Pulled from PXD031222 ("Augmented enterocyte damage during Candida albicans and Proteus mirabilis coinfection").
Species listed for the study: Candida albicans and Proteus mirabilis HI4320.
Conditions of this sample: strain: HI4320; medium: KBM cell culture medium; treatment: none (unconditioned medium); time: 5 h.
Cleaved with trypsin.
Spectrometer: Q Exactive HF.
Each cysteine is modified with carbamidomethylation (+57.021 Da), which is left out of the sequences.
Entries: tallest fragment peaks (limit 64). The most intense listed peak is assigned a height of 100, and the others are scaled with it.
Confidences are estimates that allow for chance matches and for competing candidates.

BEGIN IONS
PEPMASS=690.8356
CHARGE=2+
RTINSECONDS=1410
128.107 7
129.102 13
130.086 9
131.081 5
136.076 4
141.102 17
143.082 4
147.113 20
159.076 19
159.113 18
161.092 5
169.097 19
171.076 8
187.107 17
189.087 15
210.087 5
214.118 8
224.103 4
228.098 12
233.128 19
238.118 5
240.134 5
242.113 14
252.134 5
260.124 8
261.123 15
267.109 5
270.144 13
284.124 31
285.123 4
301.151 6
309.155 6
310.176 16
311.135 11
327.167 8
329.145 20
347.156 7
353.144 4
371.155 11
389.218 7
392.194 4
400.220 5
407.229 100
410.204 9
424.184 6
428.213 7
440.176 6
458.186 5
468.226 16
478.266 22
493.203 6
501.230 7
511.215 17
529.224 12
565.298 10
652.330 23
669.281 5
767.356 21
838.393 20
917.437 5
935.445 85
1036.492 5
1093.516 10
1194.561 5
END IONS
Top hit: VSTGTPADSSAPYK (confident)
Mods: none; Elemental formula: C59H93N15O23; Calculated monoisotopic mass: 1379.6569 Da; Error: -0.2 ppm; Explained intensity: 77%; Bonds covered: 12 of 13; Species: Proteus mirabilis; Observed mass: 1379.657 Da; Residues whose order the peaks leave open: V1-S2
Peak assignments: y1-H2O at 129.102 | y1-NH3 at 130.086 | int. TG-CO at 131.081 | Imm-Y at 136.076 | y1 at 147.113 | int. TG at 159.076 | a2 at 159.113 | int. ST-CO at 161.092 | b2-H2O at 169.097 | int. ST-H2O at 171.076 | b2 at 187.107 | int. ST at 189.087 | int. PY-CO at 233.128 | int. TGT-H2O at 242.113 | int. TGT at 260.124 | int. PY at 261.123 | b3-H2O at 270.144 | int. PAD at 284.124 | y2 at 310.176 | b4-H2O at 327.167 | int. STGT at 347.156 | int. PADS at 371.155 | y3-H2O at 389.218 | y3 at 407.229 | b5-H2O at 428.213 | int. PADSS at 458.186 | y9++ at 468.226 | y4 at 478.266 | int. PADSSA at 529.224 | y5 at 565.298 | y6 at 652.330 | y7 at 767.356 | y8 at 838.393 | y9-H2O at 917.437 | y9 at 935.445 | y10 at 1036.492 | y11 at 1093.516 | y12 at 1194.561